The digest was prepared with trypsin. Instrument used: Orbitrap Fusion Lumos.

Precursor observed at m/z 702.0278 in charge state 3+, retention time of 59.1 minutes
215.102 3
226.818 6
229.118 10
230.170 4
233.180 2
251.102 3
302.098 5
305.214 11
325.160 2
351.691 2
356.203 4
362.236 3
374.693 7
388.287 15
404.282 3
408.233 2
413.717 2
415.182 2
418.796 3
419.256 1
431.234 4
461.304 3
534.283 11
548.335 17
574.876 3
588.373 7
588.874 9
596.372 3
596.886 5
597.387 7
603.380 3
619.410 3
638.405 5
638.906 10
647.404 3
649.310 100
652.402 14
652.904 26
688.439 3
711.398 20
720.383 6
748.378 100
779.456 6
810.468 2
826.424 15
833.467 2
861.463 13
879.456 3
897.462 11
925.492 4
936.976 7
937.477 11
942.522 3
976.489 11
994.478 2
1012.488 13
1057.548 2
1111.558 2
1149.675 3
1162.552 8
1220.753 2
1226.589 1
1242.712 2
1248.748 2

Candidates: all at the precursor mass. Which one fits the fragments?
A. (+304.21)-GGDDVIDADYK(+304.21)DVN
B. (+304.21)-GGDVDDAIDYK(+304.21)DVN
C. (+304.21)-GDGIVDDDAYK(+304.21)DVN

Option A, (+304.21)-GGDDVIDADYK(+304.21)DVN. Matches among the b and y ions: 13 for A, 10 for B and 9 for C.

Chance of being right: 99%
Peak assignments:
779.456	y4
942.522	y5
1057.548	y6
362.236	b1
419.256	b2
534.283	b3
649.310	b4
748.378	b5
861.463	b6
976.489	b7
1162.552	b9
879.456	b11++
936.976	b12++
215.102	y2-NH3
925.492	y5-NH3
1111.558	y7-NH3
1226.589	y8-NH3
720.383	a5
833.467	a6
229.118	internal-ID
302.098	internal-DAD
415.182	internal-IDAD
548.335	internal-K(+304.21)D
596.372	internal-YK(+304.21)
647.404	internal-K(+304.21)DV
711.398	internal-DYK(+304.21)
810.468	internal-YK(+304.21)DV
826.424	internal-DYK(+304.21)D
305.214	tag ion
937.477	b12++ M+1